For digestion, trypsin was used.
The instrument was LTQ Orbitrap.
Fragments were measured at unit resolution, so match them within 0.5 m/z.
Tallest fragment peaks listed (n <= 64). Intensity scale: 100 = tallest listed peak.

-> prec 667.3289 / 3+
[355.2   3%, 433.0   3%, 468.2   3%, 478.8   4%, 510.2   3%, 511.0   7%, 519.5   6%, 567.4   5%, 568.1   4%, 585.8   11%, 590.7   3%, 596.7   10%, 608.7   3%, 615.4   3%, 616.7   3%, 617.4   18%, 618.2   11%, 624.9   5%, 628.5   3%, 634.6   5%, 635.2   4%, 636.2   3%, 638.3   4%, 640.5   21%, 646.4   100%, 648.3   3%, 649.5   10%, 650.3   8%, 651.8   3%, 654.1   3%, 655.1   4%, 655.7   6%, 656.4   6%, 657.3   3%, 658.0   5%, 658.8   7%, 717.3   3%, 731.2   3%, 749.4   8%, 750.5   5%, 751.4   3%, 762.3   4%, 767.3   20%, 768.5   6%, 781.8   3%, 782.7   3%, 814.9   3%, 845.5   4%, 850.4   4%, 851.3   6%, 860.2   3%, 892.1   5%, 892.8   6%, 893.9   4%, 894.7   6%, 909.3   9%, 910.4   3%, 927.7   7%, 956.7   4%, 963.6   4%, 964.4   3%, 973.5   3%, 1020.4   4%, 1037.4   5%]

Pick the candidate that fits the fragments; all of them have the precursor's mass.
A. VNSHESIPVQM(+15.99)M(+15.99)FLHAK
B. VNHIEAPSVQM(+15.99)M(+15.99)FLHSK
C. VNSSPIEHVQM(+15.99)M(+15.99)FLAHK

A = VNSHESIPVQM(+15.99)M(+15.99)FLHAK.

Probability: 99%
Fragment assignments:
- y(3), 355.2
- y(4), 468.2
- y(5), 615.4
- y(6), 762.3
- y(7), 909.3
- y(8), 1037.4
- y(10)(2+), 617.4
- y(15)(3+), 596.7
- b(6), 654.1
- b(7), 767.3
- b(9), 963.6
- b(7) M+1, 768.5
- y(7) M+1, 910.4